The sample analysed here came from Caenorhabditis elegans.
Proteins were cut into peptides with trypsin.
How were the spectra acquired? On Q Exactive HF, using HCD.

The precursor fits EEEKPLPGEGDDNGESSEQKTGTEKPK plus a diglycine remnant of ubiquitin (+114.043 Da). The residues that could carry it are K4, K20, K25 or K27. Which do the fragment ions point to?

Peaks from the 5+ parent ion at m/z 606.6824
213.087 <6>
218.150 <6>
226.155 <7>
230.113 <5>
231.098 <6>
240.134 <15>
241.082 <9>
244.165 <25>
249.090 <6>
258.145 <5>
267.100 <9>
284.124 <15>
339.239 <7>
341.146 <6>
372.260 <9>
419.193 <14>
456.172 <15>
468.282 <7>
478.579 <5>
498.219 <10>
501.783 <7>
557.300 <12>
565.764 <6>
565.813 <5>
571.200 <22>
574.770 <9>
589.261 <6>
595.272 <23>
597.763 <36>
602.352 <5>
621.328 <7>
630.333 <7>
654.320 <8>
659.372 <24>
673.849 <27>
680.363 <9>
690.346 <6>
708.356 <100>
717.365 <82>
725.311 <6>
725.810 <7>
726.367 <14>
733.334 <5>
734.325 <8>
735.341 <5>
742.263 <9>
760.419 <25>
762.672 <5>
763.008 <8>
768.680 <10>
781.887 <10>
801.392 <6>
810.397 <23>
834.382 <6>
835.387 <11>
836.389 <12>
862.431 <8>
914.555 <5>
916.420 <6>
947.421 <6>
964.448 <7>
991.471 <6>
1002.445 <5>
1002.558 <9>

Ion evidence (y3 at 372.260, y6 at 659.372 and y7 at 760.419) fits K20, not K25. Evidence: y2 at 244.165, y6 at 659.372 and y7 at 760.419. Fits K20. Does not fit K27. Modification at K20 explains y11++ at 673.849, y12++ at 717.365 and b6 at 726.367; modification at K4 does not. The modified residue is K20: EEEKPLPGEGDDNGESSEQK(+114.04)TGTEKPK.

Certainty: high
Ion assignments: b6-H2O 708.356, y12++ 717.365, y11++ 673.849, y2 244.165, y7 760.419, y6 659.372, b5-H2O 595.272, y14++ 810.397, int(PGEGDD) 571.200, int(EK-H2O) 240.134, int(PGEGD) 456.172, int(PGE) 284.124, b6 726.367, y9-NH3++ 557.300, y13++ 781.887, y21+++ 768.680, b4-H2O 498.219, b2-H2O 241.082, y3 372.260, y8 1002.558, b8-H2O 862.431, y10-H2O++ 621.328, y8++ 501.783, int(KPL) 339.239, int(EKPL) 468.282, y2-H2O 226.155, b14-H2O++ isotope 725.810, y10++ 630.333, y14-H2O++ 801.392, a2 231.098, b9-H2O 991.471, b14-H2O++ 725.311, int(PGEG) 341.146, y16-NH3++ 916.420, y9++ 565.813, y5 602.352, y18-NH3++ 1002.445, int(EK) 258.145, y12+++ 478.579